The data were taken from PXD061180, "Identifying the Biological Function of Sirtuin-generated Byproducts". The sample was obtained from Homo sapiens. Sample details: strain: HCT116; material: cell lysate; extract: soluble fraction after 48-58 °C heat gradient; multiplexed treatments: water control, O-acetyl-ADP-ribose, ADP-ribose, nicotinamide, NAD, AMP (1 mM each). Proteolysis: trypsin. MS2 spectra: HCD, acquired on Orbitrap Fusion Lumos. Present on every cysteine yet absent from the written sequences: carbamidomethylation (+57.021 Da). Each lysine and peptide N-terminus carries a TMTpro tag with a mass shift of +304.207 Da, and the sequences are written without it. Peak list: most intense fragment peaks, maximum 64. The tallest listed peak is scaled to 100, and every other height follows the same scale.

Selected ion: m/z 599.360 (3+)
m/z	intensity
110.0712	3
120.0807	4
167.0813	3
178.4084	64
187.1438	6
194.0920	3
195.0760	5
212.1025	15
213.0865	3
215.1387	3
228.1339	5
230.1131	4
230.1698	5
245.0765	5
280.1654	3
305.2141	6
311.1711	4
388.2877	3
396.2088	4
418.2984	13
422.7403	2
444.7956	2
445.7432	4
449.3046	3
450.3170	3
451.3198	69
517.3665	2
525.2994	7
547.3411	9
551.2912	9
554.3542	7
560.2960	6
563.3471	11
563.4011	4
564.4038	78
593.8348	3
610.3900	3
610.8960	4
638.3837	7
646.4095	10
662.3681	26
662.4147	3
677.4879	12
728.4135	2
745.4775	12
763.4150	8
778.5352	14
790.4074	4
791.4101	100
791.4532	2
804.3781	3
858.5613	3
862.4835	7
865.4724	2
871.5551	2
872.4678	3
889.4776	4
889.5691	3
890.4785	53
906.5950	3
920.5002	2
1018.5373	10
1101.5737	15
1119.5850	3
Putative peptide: LEDEVQTLLK (0.99)
Modifications: only the fixed ones
Molecular formula: C68[13C]14H140N14[15N]4O25
Calculated mass: 1795.0588 Da
Matched intensity: 67%
Bonds covered: 9 of 9
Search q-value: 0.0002
Organism: Homo sapiens
Observed mass: 1795.058 Da
Fragment ions: 451.3198 -> y1, 564.4038 -> y2, 677.4879 -> y3, 778.5352 -> y4, 906.5950 -> y5, 418.2984 -> b1, 547.3411 -> b2, 662.3681 -> b3, 791.4101 -> b4, 890.4785 -> b5, 1018.5373 -> b6, 1119.5850 -> b7, 889.5691 -> y5-NH3, 444.7956 -> y5-H2O(2+), 872.4678 -> b5-H2O, 1101.5737 -> b7-H2O, 763.4150 -> a4, 862.4835 -> a5, 187.1438 -> int TL-CO, 212.1025 -> int QT-H2O, 215.1387 -> int TL, 228.1339 -> int VQ, 230.1131 -> int QT, 245.0765 -> int ED, 305.2141 -> intact tag